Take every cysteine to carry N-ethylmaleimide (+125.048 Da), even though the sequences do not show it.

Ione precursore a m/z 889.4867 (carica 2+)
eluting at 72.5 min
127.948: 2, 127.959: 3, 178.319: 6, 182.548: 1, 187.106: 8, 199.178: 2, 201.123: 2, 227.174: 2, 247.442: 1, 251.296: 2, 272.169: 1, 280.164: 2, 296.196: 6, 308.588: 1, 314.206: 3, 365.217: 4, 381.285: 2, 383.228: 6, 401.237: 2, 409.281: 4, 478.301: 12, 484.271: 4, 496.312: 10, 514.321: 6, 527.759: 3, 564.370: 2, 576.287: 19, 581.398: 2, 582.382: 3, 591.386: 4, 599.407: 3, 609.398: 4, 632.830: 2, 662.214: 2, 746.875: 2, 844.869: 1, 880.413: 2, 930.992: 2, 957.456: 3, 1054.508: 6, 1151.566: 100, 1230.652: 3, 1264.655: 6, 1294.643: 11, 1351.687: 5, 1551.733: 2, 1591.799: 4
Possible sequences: {"LLSLSLPPPTASEAEPR": 0.99}
Modifications: none
Elemental formula: C79H132N20O26
Calculated mass: 1776.9622 Da
Precursor error: -1.9 ppm
Share of listed intensity explained: 66%
Precursor neutral mass: 1776.959 Da
Specificity: one end was not made by the enzyme
Order not shown by the fragments: P9-E15, P16-R17
Fragment ions: [(199.178, "a2"), (201.123, "LS internal"), (227.174, "b2"), (272.169, "y2"), (296.196, "b3-H2O"), (314.206, "b3"), (401.237, "LSLS internal"), (409.281, "b4-H2O"), (496.312, "b5-H2O"), (514.321, "b5"), (527.759, "y10(2+)"), (576.287, "y11(2+)"), (609.398, "b6-H2O"), (632.830, "y12(2+)"), (957.456, "y9"), (1054.508, "y10"), (1151.566, "y11"), (1264.655, "y12"), (1351.687, "y13")]

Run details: Organisms in this study: Yarrowia lipolytica and Rhodotorula toruloides. The protease used was trypsin. Fragmented using HCD.